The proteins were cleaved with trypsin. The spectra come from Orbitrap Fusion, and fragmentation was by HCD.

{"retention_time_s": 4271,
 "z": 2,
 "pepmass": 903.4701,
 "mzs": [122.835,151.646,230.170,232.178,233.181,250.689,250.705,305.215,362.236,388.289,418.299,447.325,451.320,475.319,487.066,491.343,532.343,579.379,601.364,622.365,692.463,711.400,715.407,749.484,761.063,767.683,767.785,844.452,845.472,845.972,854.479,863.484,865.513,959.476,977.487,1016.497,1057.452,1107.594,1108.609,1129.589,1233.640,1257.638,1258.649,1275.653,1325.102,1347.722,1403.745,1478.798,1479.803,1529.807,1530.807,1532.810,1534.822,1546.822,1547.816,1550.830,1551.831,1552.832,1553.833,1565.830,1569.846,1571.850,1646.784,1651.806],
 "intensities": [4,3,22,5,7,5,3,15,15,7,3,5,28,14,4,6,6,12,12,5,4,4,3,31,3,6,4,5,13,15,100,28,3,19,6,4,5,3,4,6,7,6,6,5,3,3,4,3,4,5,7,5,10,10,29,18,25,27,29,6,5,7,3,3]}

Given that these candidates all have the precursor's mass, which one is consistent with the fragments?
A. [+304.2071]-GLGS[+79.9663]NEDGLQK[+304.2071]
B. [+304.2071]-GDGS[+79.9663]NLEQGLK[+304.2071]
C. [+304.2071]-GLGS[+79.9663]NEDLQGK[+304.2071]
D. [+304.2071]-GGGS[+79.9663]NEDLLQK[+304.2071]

Candidate A. b and y ions matched to peaks: 9 for A, 4 for B, 7 for C and 4 for D.

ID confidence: high, 99%
Interpreted peaks: tag ion = 305.22; b1+ = 362.24; a2+ = 447.33; y1+ = 451.32; b2+ = 475.32; b3+ = 532.34; y2+ = 579.38; b4-H3PO4+ = 601.36; y3+ = 692.46; b5-H3PO4+ = 715.41; y4+ = 749.48; b6-H3PO4+ = 844.45; precursor-H3PO4++ = 854.48; b7-H3PO4+ = 959.48; b8-H3PO4+ = 1016.50; b7+ = 1057.45; y7+ = 1107.59; b9-H3PO4+ = 1129.59; y9-H3PO4+ = 1233.64; b10-H3PO4+ = 1257.64; b10-H3PO4+ 13C = 1258.65